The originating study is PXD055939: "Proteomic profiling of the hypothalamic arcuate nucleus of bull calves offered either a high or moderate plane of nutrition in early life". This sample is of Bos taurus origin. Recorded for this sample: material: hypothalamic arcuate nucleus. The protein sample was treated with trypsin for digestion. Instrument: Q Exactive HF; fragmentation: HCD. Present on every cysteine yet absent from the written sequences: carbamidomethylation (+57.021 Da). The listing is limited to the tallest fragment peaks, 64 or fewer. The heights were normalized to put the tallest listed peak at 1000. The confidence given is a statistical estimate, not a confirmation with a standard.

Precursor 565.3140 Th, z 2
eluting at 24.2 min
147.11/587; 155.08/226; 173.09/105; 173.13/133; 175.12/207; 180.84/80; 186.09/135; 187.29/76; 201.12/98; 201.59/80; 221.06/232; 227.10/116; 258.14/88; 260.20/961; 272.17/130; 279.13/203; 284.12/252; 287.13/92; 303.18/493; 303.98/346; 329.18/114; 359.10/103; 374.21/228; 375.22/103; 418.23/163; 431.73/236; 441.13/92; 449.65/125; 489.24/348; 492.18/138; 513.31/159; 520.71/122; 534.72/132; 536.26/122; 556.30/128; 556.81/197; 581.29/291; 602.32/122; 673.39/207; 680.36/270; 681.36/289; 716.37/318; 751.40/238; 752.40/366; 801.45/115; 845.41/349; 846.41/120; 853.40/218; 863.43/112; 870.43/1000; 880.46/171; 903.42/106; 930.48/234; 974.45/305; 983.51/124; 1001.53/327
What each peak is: y1 +K 147.11, y2 +I 260.20, y3 +D 375.22, y6 +GQL 673.39, y7 +Q 801.45, y8 +E 930.48, y9 +A 1001.53, b3 +KAE 329.18, b8 870.43, b9 +I 983.51, b8-NH3 853.40, p-NH3++ 556.81
Putative peptide: KAEQGQLDIK (0.99)
Modified residues: none | Precursor error: -0.4 ppm | Share of listed intensity explained: 34% | Cleavages seen: 7 of 9 | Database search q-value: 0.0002 | Protein: Microtubule-associated protein (MAP2, F1MEW3) | Position in protein: 1215-1224 | Taxon: Bos taurus | Observed mass: 1128.613 Da | Order taken from the database: G5-L7
Likely co-fragmented peptide: GPEENLDQAR/2 at m/z 564.77, with b2 155.08, y1 175.12, b3 284.12, y3 374.21, y4 489.24, y5 602.32, y6 716.37, y7 845.41, y8 974.45